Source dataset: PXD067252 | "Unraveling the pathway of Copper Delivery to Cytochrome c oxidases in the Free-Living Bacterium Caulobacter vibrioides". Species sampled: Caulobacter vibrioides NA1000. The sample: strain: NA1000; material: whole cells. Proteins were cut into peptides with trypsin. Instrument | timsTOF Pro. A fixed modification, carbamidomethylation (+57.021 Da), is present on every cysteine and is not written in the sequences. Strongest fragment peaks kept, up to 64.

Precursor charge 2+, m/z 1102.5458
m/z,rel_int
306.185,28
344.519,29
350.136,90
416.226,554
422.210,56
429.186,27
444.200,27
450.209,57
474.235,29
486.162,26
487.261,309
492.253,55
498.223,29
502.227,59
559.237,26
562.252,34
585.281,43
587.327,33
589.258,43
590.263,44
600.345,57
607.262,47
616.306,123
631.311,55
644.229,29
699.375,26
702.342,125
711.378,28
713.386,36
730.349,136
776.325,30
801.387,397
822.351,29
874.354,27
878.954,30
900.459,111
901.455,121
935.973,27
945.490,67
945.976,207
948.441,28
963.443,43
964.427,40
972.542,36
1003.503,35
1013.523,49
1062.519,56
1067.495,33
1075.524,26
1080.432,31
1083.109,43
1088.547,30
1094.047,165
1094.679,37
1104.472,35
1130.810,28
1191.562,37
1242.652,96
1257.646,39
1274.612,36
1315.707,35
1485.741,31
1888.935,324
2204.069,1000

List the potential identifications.
* SFDVASLNEVELVANEAPGSR (0.99)

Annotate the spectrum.
416.226 y(4), 487.261 y(5), 616.306 y(6), 730.349 y(7), 801.387 y(8), 900.459 y(9), 1013.523 y(10), 350.136 b(3), 963.443 b(9), 1062.519 b(10), 1191.562 b(11), 502.227 b(5)-H2O, 589.258 b(6)-H2O, 702.342 b(7)-H2O, 1094.047 prec-NH3²⁺, 901.455 y(9) isotope

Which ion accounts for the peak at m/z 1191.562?
Ion: b(11). m/z: 1191.562. Corresponds to the first 11 residues (SFDVASLNEVE), charge 1+.